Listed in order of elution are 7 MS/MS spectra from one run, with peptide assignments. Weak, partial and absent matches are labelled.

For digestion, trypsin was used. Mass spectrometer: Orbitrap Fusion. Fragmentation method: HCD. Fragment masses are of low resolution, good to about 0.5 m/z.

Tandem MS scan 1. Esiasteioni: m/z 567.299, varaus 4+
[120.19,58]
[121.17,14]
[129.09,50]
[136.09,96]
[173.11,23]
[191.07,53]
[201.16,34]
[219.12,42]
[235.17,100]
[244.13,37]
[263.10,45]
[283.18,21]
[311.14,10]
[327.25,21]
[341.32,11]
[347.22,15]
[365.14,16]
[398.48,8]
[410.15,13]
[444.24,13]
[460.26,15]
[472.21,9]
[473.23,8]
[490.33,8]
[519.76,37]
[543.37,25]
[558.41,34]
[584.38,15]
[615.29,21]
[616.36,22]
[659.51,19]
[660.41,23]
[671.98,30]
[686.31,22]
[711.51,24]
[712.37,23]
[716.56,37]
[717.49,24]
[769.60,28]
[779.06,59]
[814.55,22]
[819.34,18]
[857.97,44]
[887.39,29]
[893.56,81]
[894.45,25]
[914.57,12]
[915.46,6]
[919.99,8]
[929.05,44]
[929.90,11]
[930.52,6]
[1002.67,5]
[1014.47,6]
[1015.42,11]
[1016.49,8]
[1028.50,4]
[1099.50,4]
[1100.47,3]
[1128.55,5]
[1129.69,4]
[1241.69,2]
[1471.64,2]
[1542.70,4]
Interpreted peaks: imm(F) (120.19) | y1-H2O (129.09) | imm(Y) (136.09) | a2 (235.17) | y2 (244.13) | b2 (263.10) | b3 (410.15) | y8++ (444.24) | y5-NH3 (584.38) | y12++ (671.98) | y15++ (857.97) | y8 (887.39) | y16++ (893.56) | y17-H2O++ (919.99) | y17++ (929.05) | y18++ (1002.67) | y9 (1015.42) | y9 M+1 (1016.49) | y10 (1128.55) | y10 M+1 (1129.69) | y11 (1241.69)
Interpretation: VYFAADEQTLLKN(deam)GNQTKPK
Certainty: low
Alternatives: VYFAADEQTLLKNGN(deam)QTKPK (very low); VYFAADEQTLLKNGNQ(deam)TKPK (very low)
Same sequence; the site is what is uncertain.

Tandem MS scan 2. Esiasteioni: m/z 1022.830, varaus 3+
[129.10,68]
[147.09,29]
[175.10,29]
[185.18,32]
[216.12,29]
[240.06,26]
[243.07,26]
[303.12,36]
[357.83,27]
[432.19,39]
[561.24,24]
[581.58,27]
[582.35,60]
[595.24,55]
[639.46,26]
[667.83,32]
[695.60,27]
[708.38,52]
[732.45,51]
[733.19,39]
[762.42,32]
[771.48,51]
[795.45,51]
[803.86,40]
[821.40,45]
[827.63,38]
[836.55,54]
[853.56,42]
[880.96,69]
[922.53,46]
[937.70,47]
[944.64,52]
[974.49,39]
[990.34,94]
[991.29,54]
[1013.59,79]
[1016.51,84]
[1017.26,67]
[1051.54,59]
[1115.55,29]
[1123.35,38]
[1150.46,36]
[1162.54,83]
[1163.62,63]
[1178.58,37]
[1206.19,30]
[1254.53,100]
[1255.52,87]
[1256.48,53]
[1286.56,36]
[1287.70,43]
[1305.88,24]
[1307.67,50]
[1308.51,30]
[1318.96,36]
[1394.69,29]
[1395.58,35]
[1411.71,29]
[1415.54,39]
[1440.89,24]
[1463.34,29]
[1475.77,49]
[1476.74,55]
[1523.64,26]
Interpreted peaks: y1 (175.10) | y2 (303.12) | y3 (432.19) | y4 (595.24) | y5 (708.38) | y12++ (762.42) | y6 (821.40) | b14++ or y20+++ (836.55) | y7 (922.53) | b16++ (944.64) | y8 (1051.54) | b19++ (1123.35) | y20++ (1254.53) | b11 (1286.56) | y11 (1395.58) | b12 (1415.54) | y12 (1523.64)
Interpretation: EEVAMQRAELEEKQSEQQ(deam)TLLYEQR
Certainty: medium
Alternatives: EEVAMQRAELEEKQSEQQTLLYEQR via the M+1 peak (very low); EEVAMQRAELEEKQ(deam)SEQQTLLYEQR (very low); EEVAMQRAELEEKQSEQ(deam)QTLLYEQR (very low)

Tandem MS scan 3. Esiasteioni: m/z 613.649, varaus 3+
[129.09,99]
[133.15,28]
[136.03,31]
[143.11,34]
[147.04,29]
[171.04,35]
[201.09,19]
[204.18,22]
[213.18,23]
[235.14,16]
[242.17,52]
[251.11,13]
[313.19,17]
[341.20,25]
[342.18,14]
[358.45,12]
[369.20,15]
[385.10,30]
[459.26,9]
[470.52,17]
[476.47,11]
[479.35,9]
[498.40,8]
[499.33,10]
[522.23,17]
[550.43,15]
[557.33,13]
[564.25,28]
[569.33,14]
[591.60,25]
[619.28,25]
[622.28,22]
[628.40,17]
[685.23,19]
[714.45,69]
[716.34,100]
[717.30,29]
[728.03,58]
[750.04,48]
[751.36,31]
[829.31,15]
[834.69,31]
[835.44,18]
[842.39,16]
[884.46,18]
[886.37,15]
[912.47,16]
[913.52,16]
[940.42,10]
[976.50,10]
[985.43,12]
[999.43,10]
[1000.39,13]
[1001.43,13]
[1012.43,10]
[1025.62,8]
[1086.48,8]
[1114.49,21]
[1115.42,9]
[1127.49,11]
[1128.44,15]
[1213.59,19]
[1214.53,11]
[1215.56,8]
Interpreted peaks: b2 (129.09) | imm(Y) (136.03) | b3 (242.17) | b4 (341.20) | y4 (459.26) | y5 (622.28) | y12++ (714.45) | y13++ (750.04) | y7 or y16++ (884.46) | y8 (985.43) | y9 (1086.48)
Interpretation: AGLVAPDETTFN(deam)YVKGR
Certainty: high
Bond coverage: 8 of 16 | Order not fixed by the main ion series: A1-G2, P6-E8, T10-N12, V14-R17

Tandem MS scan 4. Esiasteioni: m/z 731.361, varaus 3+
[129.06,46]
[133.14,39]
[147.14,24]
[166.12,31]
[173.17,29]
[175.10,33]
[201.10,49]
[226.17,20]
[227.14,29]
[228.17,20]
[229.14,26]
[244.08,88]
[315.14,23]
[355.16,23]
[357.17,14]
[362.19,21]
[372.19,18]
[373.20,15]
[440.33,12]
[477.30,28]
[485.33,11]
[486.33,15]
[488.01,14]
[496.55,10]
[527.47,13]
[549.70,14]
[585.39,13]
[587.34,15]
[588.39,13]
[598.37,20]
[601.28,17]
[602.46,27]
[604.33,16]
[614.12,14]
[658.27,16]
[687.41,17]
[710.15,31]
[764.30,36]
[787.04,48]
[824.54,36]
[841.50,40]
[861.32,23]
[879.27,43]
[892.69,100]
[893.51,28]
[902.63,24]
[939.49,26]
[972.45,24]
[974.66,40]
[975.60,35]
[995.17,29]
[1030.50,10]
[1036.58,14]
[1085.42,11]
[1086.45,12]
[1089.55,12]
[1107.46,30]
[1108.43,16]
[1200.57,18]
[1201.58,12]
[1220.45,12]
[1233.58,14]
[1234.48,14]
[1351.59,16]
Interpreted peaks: y1-H2O (129.06) | y1 (147.14) | b2 (244.08) | b3 (315.14) | b4-NH3 (355.16) | y3 (362.19) | b4 (372.19) | y8++ (440.33) | y4 (477.30) | b5 (485.33) | b11++ (601.28) | y7 (764.30) | b8 (841.50) | y8-H2O (861.32) | y8 (879.27) | y17++ (939.49) | b9 (972.45) | b10 (1085.42) | y10 (1107.46) | y10 M+1 (1108.43) | b11 (1200.57) | b11 M+1 (1201.58) | y11 (1220.45) | y12 (1351.59)
Interpretation: DQAGIDKIMIDLDGTEN(deam)KSK
Certainty: high
Bond coverage: 13 of 19 | Order not fixed by the main ion series: D1-Q2, D6-I8, G14-E16, K18-S19

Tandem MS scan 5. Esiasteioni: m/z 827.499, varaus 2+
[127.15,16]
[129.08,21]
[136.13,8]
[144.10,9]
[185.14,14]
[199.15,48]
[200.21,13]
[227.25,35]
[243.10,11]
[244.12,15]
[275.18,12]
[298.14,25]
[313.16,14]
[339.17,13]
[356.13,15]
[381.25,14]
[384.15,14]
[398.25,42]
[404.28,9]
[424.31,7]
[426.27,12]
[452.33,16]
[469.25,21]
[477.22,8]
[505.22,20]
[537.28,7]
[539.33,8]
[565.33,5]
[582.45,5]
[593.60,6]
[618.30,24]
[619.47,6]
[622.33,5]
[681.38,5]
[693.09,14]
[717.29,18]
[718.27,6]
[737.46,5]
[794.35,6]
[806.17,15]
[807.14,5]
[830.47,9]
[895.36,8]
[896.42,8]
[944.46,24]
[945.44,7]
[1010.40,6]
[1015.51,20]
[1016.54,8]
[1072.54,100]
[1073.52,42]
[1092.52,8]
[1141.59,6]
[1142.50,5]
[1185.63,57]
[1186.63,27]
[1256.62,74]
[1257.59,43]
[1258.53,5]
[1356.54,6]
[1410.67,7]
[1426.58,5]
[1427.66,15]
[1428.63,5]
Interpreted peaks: y1-H2O (129.08) | a2 (199.15) | b2 (227.25) | y3 (275.18) | b3-NH3 (381.25) | b3 (398.25) | y4 (404.28) | b4-NH3 (452.33) | b4 (469.25) | y5 (505.22) | y11++ (537.28) | b5-NH3 (565.33) | b5 (582.45) | y6 (618.30) | y6 M+1 (619.47) | b6-NH3 (622.33) | y7 (717.29) | y7 M+1 (718.27) | y8 (830.47) | y9 (944.46) | y9 M+1 (945.44) | y10 (1015.51) | y10 M+1 (1016.54) | y11 (1072.54) | y11 M+1 (1073.52) | y12 (1185.63) | y12 M+1 (1186.63) | y13 (1256.62) | y13 M+1 (1257.59) | y14-NH3 (1410.67) | y14 (1427.66) | y14 M+1 (1428.63)
Interpretation: LLK(carb)ALGANLVLTEGAK
Certainty: fairly high
Bond coverage: 12 of 15 | Order not fixed by the main ion series: G14-K16

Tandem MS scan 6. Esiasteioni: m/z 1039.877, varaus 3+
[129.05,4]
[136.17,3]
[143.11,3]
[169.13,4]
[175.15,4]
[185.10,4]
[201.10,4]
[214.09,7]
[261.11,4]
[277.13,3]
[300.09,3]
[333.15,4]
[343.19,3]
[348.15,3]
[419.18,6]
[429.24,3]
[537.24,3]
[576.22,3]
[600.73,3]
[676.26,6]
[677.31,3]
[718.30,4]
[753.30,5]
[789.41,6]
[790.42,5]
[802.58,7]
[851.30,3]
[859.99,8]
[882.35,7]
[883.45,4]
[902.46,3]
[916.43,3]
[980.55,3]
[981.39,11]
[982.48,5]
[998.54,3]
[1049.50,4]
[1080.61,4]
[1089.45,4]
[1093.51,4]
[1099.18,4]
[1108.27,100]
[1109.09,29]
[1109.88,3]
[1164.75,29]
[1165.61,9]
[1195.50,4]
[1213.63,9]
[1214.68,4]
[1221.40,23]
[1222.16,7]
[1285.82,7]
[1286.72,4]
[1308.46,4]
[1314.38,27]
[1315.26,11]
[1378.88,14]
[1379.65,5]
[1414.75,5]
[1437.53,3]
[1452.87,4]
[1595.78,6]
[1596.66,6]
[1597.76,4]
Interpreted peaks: imm(Y) (136.17) | b2 (143.11) | y1 (175.15) | b3 (214.09) | b4-H2O (343.19) | b7 (676.26) | b7 M+1 (677.31) | b8 (789.41) | y14++ (802.58) | y15++ (859.99) | b9 (902.46) | y16++ (916.43) | y17++ (980.55) | b10-H2O (981.39) | b10-H2O M+1 (982.48) | y9 (1049.50) | y20++ (1108.27) | y21++ (1164.75) | y22++ (1221.40) | y24++ (1314.38) | y25++ (1378.88)
Interpretation: AAAFEGELIPASQIDRLATLPTYEEAIAR via the M+1 peak
Certainty: medium
Alternatives: AAAFEGELIPASQ(deam)IDRLATLPTYEEAIAR (very low)
The extra dalton could be deamidation or an isotope peak.

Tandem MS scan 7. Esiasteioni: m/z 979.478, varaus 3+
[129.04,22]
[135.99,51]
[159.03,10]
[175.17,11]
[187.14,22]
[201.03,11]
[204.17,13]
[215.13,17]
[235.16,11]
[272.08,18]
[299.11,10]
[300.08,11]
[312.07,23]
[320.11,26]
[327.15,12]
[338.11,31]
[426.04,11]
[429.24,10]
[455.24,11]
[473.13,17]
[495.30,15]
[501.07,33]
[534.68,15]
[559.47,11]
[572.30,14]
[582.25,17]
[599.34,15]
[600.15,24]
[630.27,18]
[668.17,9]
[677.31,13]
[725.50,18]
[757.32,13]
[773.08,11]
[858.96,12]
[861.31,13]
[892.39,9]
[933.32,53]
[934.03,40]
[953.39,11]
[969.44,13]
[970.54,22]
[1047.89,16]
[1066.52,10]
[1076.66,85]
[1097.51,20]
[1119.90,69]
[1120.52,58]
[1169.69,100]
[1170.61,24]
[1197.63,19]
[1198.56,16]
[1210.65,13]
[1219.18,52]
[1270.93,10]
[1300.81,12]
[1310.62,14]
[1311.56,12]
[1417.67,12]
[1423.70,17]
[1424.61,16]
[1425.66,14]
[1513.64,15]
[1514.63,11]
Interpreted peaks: imm(Y) (135.99) | y1 (175.17) | b2 (272.08) | y2 (312.07) | y4-H2O (572.30) | y5 (677.31) | y12++ or a7 (757.32) | y7 (861.31) | y15++ (934.03) | b9-NH3 (953.39) | b9 (970.54) | y17++ (1047.89) | y18++ (1076.66) | y9-NH3 (1120.52) | y21++ (1219.18)
Interpretation: DRPMAVN(deam)GQVEILPM(ox)MYLALSYDHR
Certainty: very low
Alternatives: DRPMAVNGQVEILPM(ox)MYLALSYDHR via the M+1 peak (very low); DRPMAVNGQVEILPMM(ox)YLALSYDHR via the M+1 peak (very low)